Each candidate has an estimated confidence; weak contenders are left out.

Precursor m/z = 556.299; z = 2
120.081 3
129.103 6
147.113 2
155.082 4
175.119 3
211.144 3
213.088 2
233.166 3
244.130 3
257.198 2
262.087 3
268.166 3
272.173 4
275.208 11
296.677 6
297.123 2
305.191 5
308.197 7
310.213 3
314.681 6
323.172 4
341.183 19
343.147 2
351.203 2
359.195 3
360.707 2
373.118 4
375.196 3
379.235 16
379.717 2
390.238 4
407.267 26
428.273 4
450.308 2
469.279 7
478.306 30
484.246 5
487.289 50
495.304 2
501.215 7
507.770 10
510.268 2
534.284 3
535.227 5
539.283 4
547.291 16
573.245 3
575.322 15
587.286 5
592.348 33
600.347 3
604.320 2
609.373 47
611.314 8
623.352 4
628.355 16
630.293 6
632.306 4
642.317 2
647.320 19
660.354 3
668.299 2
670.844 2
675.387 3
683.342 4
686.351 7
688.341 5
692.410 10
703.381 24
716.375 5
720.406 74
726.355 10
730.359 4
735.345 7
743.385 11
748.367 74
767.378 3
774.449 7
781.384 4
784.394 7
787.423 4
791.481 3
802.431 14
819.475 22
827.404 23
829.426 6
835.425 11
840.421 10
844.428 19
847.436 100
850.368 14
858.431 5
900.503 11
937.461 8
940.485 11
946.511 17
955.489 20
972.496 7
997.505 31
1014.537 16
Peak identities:
| m/z | ion |
|---|---|
| 175.119 | y1 |
| 272.173 | y2 |
| 428.273 | y3 |
| 628.355 | y5 |
| 314.681 | y5++ |
| 743.385 | y6 |
| 844.428 | y7 |
| 1014.537 | y9 |
| 507.770 | y9++ |
| 155.082 | b2 |
| 268.166 | b3 |
| 484.246 | b5 |
| 840.421 | b8 |
| 726.355 | y6-NH3 |
| 827.404 | y7-NH3 |
| 940.485 | y8-NH3 |
| 997.505 | y9-NH3 |
| 351.203 | b4-H2O |
| 547.291 | parent-H2O++ |
Best match: PGLTDAERPR (99%)
Elemental formula: C46H78N16O16
Calculated monoisotopic mass: 1110.5782 Da
Bonds covered: 8 of 9
Protein: 40S ribosomal protein S6 (BN1205_008650, B9PVR5)
Organism: Toxoplasma gondii
Precursor neutral mass: 1110.583 Da

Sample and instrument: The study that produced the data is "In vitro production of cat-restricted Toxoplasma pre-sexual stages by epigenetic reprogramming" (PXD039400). The study's record names Homo sapiens and Toxoplasma gondii RH. Sample conditions: strain: RH AP2XII-1 mAID / AP2XI-2 mAID; material: infected human foreskin fibroblast cells; genotype: AP2XII-1 and AP2XI-2 conditional double knockdown (auxin-inducible degron); treatment: indole-3-acetic acid (AP2 depletion); time: 48 h; medium: DMEM with 10% fetal bovine serum. The digestion used trypsin. The spectra were recorded on Q Exactive HF.